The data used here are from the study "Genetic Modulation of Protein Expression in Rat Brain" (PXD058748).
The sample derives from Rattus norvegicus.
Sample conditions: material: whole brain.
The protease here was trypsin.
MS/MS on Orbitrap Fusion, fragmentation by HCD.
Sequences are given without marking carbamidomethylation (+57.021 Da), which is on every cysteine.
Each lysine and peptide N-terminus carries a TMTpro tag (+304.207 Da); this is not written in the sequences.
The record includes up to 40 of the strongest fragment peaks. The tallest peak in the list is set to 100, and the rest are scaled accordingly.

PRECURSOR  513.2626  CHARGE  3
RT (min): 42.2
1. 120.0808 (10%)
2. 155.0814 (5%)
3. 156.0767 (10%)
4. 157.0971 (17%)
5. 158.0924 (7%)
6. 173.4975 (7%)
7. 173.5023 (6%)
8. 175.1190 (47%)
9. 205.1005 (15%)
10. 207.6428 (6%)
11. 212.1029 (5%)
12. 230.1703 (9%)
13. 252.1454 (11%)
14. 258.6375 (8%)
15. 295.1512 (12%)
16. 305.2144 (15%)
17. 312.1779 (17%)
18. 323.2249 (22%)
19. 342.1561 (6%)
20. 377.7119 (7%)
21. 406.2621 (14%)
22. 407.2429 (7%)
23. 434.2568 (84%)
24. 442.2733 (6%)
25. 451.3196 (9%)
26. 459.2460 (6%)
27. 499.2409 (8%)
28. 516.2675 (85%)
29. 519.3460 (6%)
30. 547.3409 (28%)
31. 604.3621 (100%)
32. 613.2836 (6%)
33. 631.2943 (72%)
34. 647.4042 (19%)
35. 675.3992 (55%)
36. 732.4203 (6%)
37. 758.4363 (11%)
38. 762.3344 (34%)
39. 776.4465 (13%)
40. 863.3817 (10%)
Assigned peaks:
120.0808 imm F
158.0924 y1-NH3
175.1190 y1
258.6375 y4^2+
295.1512 y2-NH3
305.2144 cleaved tag
312.1779 y2
342.1561 internal GFH
406.2621 a1
434.2568 b1
459.2460 y3
499.2409 y4-NH3
516.2675 y4
519.3460 a2
547.3409 b2
604.3621 b3
613.2836 y5-H2O
631.2943 y5
647.4042 a4
675.3992 b4
758.4363 b5-H2O
762.3344 y6
776.4465 b5
863.3817 y7
Assignment: ELGATMDGFHR (99%)
Mods: only the fixed ones
Chemical formula: C60[13C]7H105N17[15N]2O20S
Theoretical neutral mass: 1536.7680 Da
Precursor error: -1.3 ppm
Bonds covered: 10 of 10
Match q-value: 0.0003
Residues the ladder does not order: none